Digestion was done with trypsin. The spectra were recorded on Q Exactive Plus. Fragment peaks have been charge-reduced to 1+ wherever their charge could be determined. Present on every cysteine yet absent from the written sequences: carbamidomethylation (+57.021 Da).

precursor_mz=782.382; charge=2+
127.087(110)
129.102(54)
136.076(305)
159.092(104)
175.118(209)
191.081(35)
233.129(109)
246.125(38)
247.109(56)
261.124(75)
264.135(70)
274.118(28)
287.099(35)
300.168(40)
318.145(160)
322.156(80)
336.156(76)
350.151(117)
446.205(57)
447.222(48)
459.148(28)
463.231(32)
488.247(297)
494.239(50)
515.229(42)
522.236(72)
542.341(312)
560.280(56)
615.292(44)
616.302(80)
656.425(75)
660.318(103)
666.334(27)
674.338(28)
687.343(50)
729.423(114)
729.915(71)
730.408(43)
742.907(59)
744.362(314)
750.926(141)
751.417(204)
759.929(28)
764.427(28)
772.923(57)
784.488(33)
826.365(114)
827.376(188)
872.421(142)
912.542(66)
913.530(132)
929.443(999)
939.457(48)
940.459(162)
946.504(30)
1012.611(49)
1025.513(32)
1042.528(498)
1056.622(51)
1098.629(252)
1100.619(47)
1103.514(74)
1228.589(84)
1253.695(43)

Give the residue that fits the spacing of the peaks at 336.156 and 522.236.
Observed 186.080, residue mass 186.079, matched to tryptophan (W).

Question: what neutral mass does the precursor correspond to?
Mass (neutral) 1562.749 Da, computed as (m/z − 1.00728) × 2.

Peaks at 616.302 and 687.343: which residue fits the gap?
That is a gap of 71.041, so it matches alanine (A) (residue mass 71.037).

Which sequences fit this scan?
ATYWLGQGAQPSER
Chance of being right: 0.99

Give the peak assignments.
y9: 929.443
y10: 1042.528
y7: 744.362
imm(Y): 136.076
y4: 488.247
y1: 175.118
b3-H2O: 318.145
y8: 872.421
YW internal: 350.151
imm(W): 159.092
YW-CO internal: 322.156
y5: 616.302
b3: 336.156
b4: 522.236
a4: 494.239
y6: 687.343
WL internal: 300.168
y10-NH3: 1025.513
YWL internal: 463.231
b6-H2O: 674.338

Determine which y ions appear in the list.
y1, y4, y5, y6, y7, y8, y9 and y10.

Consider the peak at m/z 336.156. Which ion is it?
At m/z 336.156 the ion is b3, which denotes the first 3 residues (ATY), charge 1+.

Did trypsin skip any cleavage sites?
Zero missed sites.

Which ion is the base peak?
The ion y9 gives the peak at m/z 929.443; it corresponds to the last 9 residues (GQGAQPSER), charge 1+.